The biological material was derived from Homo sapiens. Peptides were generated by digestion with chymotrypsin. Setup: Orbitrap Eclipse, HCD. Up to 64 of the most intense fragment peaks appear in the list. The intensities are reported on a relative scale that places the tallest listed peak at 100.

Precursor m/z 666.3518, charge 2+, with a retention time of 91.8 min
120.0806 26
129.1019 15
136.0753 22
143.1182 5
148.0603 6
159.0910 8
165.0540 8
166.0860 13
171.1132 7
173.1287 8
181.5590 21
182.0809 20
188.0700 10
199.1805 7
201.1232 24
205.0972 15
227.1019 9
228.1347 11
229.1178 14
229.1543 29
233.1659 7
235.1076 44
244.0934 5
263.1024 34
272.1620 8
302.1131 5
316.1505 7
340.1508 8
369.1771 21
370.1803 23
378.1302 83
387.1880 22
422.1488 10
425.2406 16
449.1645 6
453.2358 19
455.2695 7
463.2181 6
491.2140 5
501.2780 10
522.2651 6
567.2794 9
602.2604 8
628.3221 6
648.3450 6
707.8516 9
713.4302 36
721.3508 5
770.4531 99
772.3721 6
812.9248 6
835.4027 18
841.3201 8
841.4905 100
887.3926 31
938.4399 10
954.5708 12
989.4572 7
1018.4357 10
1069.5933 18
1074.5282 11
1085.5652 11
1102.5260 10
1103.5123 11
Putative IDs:
1. DFDIAGPSIRGAL: 0.90
Modified residues: none
Formula: C59H94N16O19
Calculated monoisotopic mass: 1330.6881 Da
Backbone bonds with an ion: 5 of 12
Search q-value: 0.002
Precursor neutral mass: 1330.689 Da
Order not fixed by the main ion series: D1-F2, P7-L13
Interpreted peaks:
713.4302 → y7
770.4531 → y8
841.4905 → y9
954.5708 → y10
1069.5933 → y11
263.1024 → b2
378.1302 → b3
491.2140 → b4
235.1076 → a2
463.2181 → a4
173.1287 → int(SI-CO)
201.1232 → int(SI)
229.1178 → int(DI)
120.0806 → imm F